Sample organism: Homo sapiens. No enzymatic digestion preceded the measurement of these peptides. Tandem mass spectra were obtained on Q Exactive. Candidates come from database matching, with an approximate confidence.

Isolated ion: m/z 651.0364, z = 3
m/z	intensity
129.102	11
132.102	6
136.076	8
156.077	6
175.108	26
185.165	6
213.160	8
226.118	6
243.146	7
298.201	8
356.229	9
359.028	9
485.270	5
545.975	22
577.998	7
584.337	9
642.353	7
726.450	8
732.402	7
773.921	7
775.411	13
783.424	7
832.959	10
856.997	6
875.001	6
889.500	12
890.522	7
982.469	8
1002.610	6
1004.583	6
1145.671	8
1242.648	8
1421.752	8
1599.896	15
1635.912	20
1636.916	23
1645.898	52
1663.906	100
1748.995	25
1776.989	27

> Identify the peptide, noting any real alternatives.
NKIEKIYIM[Oxidation]KADTVIVG
Match probability: 99%

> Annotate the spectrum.
imm. Y 136.076
y(2) 175.108
internal-VI-CO 185.165
internal-VI 213.160
b(2)-NH3 226.118
b(2) 243.146
b(3) 356.229
b(4) 485.270
b(6) 726.450
b(12)(2+) 732.402
b(13)-H2O(2+) 773.921
b(8) 1002.610
a(14) 1635.912
a(14) 13C 1636.916
b(14)-H2O 1645.898
b(14) 1663.906
a(15) 1748.995
b(15) 1776.989

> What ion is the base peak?
The signal at m/z 1663.906 corresponds to b(14), namely the first 14 residues (NKIEKIYIMKADTV), charge 1+.

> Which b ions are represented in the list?
b2, b3, b4, b6, b8, b12, b14 and b15.